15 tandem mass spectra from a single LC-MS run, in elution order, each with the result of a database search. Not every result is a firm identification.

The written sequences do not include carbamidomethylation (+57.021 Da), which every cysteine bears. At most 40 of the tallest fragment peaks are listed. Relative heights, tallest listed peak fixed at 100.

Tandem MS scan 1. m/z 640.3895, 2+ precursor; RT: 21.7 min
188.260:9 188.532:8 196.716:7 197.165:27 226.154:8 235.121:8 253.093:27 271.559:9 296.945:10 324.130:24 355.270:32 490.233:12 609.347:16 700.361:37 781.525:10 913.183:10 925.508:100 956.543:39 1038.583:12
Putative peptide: KIIPKPQGPSSK, probability 90%
Formula: C58H102N16O16
Mass error: -1.2 ppm
Bonds covered: 3 of 11
Fragment ions: PK internal 226.154; b3 355.270; y7 700.361; y9 925.508; y10 1038.583

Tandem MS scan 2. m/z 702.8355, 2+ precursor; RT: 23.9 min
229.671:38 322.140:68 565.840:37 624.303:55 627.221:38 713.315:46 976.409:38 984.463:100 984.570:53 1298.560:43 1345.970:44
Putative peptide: SSFVYSESKKDQ, probability 60%
Fragment ions: b3 322.140; y8 984.463

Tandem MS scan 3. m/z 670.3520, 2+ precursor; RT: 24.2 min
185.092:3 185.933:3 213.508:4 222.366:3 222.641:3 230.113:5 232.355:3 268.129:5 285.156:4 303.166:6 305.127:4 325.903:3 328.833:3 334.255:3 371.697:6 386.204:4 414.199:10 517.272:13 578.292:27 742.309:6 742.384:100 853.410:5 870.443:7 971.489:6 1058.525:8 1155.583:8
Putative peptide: LAPSTQPGAPASSR, probability 90%
Formula: C56H94N18O20
Mass error: +0.2 ppm
Bonds covered: 6 of 13
Fragment ions: PS internal 185.092; TQ internal 230.113; y8++ 371.697; PSTQ internal 414.199; y5 517.272; y12++ 578.292; y8 742.384; y9-NH3 853.410; y9 870.443; y10 971.489; y11 1058.525; y12 1155.583

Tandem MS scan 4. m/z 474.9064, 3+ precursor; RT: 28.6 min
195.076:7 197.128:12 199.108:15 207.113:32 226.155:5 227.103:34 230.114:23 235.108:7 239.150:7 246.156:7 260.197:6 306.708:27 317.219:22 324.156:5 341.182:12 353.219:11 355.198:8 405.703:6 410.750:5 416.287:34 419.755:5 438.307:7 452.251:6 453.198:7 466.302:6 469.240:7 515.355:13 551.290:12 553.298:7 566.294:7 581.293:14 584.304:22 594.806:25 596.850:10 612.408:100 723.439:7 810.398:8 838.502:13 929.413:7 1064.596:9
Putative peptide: SFSPQMREEAIK, probability 90%
Formula: C61H99N17O20S
Mass error: +0.0 ppm
Bonds covered: 3 of 11
Fragment ions: a2 207.113; b2 235.108; y2 260.197; y9++ 551.290; y10++ 594.806

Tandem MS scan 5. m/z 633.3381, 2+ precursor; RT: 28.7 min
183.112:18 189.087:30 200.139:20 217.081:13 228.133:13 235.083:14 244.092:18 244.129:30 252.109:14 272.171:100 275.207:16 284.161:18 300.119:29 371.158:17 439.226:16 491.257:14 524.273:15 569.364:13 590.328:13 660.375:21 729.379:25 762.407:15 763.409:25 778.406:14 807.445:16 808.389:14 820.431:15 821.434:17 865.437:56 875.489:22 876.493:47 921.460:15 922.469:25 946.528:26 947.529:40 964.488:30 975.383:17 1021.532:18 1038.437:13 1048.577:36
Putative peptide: LSTVSSSISSAAR, probability 90%
Formula: C51H92N16O21
Mass error: -0.5 ppm
Bonds covered: 4 of 12
Fragment ions: b2-H2O 183.112; b3-H2O 284.161; y5 491.257; y11-H2O++ 524.273; y8 778.406; y9 865.437; y10 964.488

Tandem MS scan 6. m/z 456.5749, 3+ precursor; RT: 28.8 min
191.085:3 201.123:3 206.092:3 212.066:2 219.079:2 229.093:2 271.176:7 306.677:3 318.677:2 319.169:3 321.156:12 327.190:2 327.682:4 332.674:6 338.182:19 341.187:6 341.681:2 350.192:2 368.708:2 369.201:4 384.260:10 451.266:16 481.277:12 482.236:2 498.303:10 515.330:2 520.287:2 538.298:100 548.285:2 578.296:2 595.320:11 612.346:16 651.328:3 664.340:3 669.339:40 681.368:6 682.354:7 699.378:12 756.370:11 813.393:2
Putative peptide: KAALNNSMSLYR, probability 99%
Formula: C58H98N18O18S
Mass error: +0.1 ppm
Bonds covered: 8 of 11
Fragment ions: SM-CO internal 191.085; SL internal 201.123; SM internal 219.079; NN internal 229.093; b3 271.176; b6++ 306.677; y2-NH3 321.156; y2 338.182; b7-H2O++ 341.187; b7-NH3++ 341.681; b7++ 350.192; b4 384.260; y3 451.266; b5-NH3 481.277; b5 498.303; y4-H2O 520.287; y4 538.298; b6-NH3 595.320; b6 612.346; y5-H2O 651.328; y5 669.339; b7-H2O 681.368; b7-NH3 682.354; b7 699.378; y6 756.370; b8-NH3 813.393

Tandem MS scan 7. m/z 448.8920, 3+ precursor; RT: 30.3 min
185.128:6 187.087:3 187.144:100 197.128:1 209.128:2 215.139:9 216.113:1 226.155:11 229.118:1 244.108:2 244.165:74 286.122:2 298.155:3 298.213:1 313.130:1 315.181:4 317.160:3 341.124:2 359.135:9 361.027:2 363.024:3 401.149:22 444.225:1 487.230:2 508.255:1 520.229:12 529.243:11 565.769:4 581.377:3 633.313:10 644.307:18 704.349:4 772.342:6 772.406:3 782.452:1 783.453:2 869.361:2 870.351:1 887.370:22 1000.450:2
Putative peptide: TIDGWKPGMDPK, probability 90%
Formula: C60H93N15O18S
Mass error: -0.1 ppm
Bonds covered: 5 of 11
Fragment ions: a2 187.144; b2-H2O 197.128; b2 215.139; GW-CO internal 216.113; y2-H2O 226.155; ID internal 229.118; GW internal 244.108; y2 244.165; PGM internal 286.122; WK internal 315.181; DGW internal 359.135; PGMD internal 401.149; DGWK internal 487.230; y9++ 508.255; y5-H2O 529.243; y10++ 565.769; y6 644.307; y7 772.406

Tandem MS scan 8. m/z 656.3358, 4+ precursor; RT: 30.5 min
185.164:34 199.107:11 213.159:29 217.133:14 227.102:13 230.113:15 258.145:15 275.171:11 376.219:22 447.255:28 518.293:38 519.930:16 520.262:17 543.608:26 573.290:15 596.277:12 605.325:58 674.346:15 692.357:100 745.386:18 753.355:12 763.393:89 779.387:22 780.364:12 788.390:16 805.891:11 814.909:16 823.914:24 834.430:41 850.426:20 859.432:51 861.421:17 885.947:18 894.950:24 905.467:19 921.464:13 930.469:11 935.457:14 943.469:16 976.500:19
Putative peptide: VLDTAEKDASKSTQTAAAAASSAATQK, probability 99%
Formula: C107H184N32O44
Mass error: -0.1 ppm
Bonds covered: 13 of 26
Fragment ions: a2 185.164; b2 213.159; TQ internal 230.113; y2-NH3 258.145; y2 275.171; y3 376.219; y4 447.255; y5 518.293; b17+++ 573.290; y6 605.325; y7-H2O 674.346; y7 692.357; y8-H2O 745.386; y8 763.393; b15-H2O++ 779.387; b15++ 788.390; b16-H2O++ 814.909; b16++ 823.914; y9 834.430; b17-H2O++ 850.426; b17++ 859.432; b18-H2O++ 885.947; b18++ 894.950; y10 905.467; b19-H2O++ 921.464; b19++ 930.469; b9 943.469; y11 976.500

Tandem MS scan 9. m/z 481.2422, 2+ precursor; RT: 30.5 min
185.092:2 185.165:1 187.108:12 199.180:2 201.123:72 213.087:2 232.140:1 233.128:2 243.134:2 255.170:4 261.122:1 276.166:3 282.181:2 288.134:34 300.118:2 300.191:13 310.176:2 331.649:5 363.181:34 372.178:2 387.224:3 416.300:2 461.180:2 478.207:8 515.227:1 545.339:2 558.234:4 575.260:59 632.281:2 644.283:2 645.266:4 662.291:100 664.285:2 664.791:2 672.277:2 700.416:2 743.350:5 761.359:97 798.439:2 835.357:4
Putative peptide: SLVSPDMGR, probability 99%
Formula: C39H68N12O14S
Mass error: -0.0 ppm
Bonds covered: 6 of 8
Fragment ions: SP internal 185.092; VS internal 187.108; b2 201.123; PD internal 213.087; y2 232.140; b3-H2O 282.181; y5++ 288.134; SPD internal 300.118; b3 300.191; y6++ 331.649; y3 363.181; y7-H2O++ 372.178; b4 387.224; y4-NH3 461.180; y4 478.207; y5-NH3 558.234; y5 575.260; y6-H2O 644.283; y6-NH3 645.266; y6 662.291; y7-H2O 743.350; y7 761.359

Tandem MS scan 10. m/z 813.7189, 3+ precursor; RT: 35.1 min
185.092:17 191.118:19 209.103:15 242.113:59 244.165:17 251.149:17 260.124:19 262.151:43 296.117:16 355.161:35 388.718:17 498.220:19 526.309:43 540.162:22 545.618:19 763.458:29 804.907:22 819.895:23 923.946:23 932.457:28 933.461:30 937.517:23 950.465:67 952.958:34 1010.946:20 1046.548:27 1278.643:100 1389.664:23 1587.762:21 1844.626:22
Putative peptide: STAFEGPVDEQPDESSPQILHR, probability 60%
Fragment ions: b3-H2O 242.113; b3 260.124; EQP internal 355.161; y6 763.458; y16++ 923.946; y8 937.517; y11 1278.643; y12-NH3 1389.664

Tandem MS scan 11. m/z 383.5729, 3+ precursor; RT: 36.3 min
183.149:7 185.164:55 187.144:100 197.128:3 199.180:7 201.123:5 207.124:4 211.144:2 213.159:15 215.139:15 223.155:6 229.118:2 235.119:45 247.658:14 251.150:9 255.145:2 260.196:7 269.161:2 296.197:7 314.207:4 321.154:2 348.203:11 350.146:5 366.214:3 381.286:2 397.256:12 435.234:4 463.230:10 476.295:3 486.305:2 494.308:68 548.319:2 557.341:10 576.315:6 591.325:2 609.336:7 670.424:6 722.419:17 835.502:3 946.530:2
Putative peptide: LVTIIDPHIK, probability 99%
Formula: C54H93N13O14
Mass error: +0.3 ppm
Bonds covered: 7 of 9
Fragment ions: a2 185.164; TI-CO internal 187.144; TI-H2O internal 197.128; VT internal 201.123; PH-CO internal 207.124; b2 213.159; TI internal 215.139; HI-CO internal 223.155; ID internal 229.118; PH internal 235.119; y4++ 247.658; HI internal 251.150; y2 260.196; b3-H2O 296.197; b3 314.207; PHI internal 348.203; DPH internal 350.146; y3 397.256; IDPH internal 463.230; y4-H2O 476.295; y4 494.308; y5-H2O 591.325; y5 609.336; y6 722.419; y7 835.502

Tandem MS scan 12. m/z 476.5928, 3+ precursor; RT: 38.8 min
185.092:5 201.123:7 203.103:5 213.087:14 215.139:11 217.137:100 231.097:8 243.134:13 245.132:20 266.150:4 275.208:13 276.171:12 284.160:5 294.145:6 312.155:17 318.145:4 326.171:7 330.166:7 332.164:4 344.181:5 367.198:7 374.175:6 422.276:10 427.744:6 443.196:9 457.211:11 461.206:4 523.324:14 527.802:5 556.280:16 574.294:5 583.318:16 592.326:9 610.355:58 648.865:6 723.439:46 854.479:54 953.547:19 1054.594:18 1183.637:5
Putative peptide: MIETVMLSTFKK, probability 99%
Formula: C64H110N14O18S2
Mass error: +0.1 ppm
Bonds covered: 10 of 11
Fragment ions: TV internal 201.123; ET-CO internal 203.103; ET-H2O internal 213.087; IE-CO internal 215.139; a2 217.137; ET internal 231.097; IE internal 243.134; b2 245.132; y2 275.208; FK internal 276.171; ETV-H2O internal 312.155; IET-H2O internal 326.171; ETV internal 330.166; TVM internal 332.164; IET internal 344.181; b3 374.175; y3 422.276; y7++ 427.744; b4-H2O 457.211; ETVM internal 461.206; y4 523.324; y9++ 527.802; b5-H2O 556.280; b5 574.294; y10-H2O++ 583.318; y10++ 592.326; y5 610.355; y11++ 648.865; y6 723.439; y7 854.479; y8 953.547; y9 1054.594; y10 1183.637

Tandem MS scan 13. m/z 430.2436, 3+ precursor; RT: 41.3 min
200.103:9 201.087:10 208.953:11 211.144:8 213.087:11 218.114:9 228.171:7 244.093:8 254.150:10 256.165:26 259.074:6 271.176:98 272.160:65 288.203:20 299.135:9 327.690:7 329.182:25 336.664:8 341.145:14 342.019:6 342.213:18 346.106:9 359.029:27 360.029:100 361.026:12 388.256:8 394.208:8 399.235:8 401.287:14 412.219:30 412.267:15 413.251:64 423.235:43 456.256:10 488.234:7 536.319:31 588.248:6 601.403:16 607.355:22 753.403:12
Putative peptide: KNVGPWAIFTR, probability 98%
Formula: C61H93N17O14
Mass error: +0.1 ppm
Bonds covered: 5 of 10
Fragment ions: b3 342.213; b4 399.235; y3 423.235; y4 536.319; y5 607.355; b7 753.403

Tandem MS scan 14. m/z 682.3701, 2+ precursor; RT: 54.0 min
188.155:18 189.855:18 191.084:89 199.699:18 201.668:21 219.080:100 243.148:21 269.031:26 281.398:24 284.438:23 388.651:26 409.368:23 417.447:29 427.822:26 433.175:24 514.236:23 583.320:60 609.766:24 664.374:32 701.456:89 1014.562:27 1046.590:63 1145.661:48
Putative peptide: SMVDMVTGGLKLL, probability 90%
Formula: C59H106N14O18S2
Mass error: +0.4 ppm
Bonds covered: 4 of 12
Fragment ions: a2 191.084; b2 219.080; b4 433.175; y7 701.456; y10 1046.590; y11 1145.661

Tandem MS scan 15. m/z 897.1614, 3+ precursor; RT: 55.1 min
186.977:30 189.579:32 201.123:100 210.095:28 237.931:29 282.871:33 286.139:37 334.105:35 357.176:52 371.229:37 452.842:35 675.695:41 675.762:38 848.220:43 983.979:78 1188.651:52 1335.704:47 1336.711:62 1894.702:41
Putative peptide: SILGDIAVLTNGTVFTNELDVKLEK, probability 60%
Fragment ions: b2 201.123; LGD internal 286.139; NEL internal 357.176; b4 371.229; y10 1188.651; y11 1335.704; y11 13C 1336.711

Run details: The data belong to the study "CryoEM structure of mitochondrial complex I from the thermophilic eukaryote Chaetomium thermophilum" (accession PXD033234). The sample was taken from Thermochaetoides thermophila. Recorded for this sample: material: purified mitochondrial complex I. Protein digestion was performed with trypsin. Fragmentation was carried out by HCD, with Orbitrap Fusion Lumos as the instrument.